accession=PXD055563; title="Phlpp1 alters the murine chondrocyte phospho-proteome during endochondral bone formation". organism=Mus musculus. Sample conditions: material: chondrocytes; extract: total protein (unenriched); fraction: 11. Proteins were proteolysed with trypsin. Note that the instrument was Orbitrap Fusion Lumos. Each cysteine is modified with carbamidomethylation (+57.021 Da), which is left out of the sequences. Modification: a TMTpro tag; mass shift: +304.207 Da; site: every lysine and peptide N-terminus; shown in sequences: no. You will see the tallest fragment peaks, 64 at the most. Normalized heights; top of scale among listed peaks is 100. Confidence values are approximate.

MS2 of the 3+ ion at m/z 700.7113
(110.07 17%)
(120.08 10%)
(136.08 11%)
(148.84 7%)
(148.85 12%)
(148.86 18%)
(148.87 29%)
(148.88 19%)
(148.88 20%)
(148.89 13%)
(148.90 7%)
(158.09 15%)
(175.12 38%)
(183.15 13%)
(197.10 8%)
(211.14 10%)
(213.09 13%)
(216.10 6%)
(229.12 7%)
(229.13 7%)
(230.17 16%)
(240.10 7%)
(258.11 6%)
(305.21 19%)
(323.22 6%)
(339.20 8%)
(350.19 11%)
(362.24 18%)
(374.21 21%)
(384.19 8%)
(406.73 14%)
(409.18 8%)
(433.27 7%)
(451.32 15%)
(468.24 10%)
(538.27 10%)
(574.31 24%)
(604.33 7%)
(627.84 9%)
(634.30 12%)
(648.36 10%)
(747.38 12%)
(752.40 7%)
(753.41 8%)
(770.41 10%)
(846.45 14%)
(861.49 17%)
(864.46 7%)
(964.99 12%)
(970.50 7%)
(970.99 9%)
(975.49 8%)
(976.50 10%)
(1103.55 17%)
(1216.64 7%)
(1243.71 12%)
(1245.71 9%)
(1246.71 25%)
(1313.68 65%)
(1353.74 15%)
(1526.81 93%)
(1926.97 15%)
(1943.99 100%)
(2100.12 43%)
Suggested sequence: GPDGRPLQEVIMEQAR (almost certain, 99%)
Mods: only the fixed ones | Chemical formula: C83[13C]7H151N25[15N]2O28S | Calculated mass: 2099.1118 Da | Error: +0.1 ppm | Explained intensity: 44% | Bonds covered: 11 of 15 | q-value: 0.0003 | Source protein: Complex I intermediate-associated protein 30, mitochondrial (Ndufaf1, Q9CWX2) | Species: Mus musculus | Neutral mass: 2099.112 Da | Residues the ladder does not order: P2-D3, G4-R5, M12-E13, Q14-A15
Marked peaks:
(110.07 17%) "?"
(120.08 10%) "?"
(136.08 11%) "?"
(148.84 7%) "?"
(148.85 12%) "?"
(148.86 18%) "?"
(148.87 29%) "?"
(148.88 19%) "?"
(148.88 20%) "?"
(148.89 13%) "?"
(148.90 7%) "?"
(158.09 15%) "y1-NH3+"
(175.12 38%) "y1+"
(183.15 13%) "?"
(197.10 8%) "?"
(211.14 10%) "?"
(213.09 13%) "?"
(216.10 6%) "?"
(229.12 7%) "?"
(229.13 7%) "y2-NH3+"
(230.17 16%) "?"
(240.10 7%) "?"
(258.11 6%) "?"
(305.21 19%) "whole tag"
(323.22 6%) "?"
(339.20 8%) "int(PLQ)"
(350.19 11%) "?"
(362.24 18%) "b1+"
(374.21 21%) "y3+"
(384.19 8%) "?"
(406.73 14%) "?"
(409.18 8%) "?"
(433.27 7%) "?"
(451.32 15%) "?"
(468.24 10%) "int(PLQE)"
(538.27 10%) "?"
(574.31 24%) "b3+"
(604.33 7%) "?"
(627.84 9%) "b9++"
(634.30 12%) "y5+"
(648.36 10%) "?"
(747.38 12%) "y6+"
(752.40 7%) "?"
(753.41 8%) "?"
(770.41 10%) "b5-NH3+"
(846.45 14%) "y7+"
(861.49 17%) "?"
(864.46 7%) "?"
(964.99 12%) "?"
(970.50 7%) "?"
(970.99 9%) "?"
(975.49 8%) "y8+"
(976.50 10%) "?"
(1103.55 17%) "y9+"
(1216.64 7%) "y10+"
(1243.71 12%) "?"
(1245.71 9%) "?"
(1246.71 25%) "?"
(1313.68 65%) "y11+"
(1353.74 15%) "b10+"
(1526.81 93%) "y13+"
(1926.97 15%) "?"
(1943.99 100%) "?"
(2100.12 43%) "precursor+"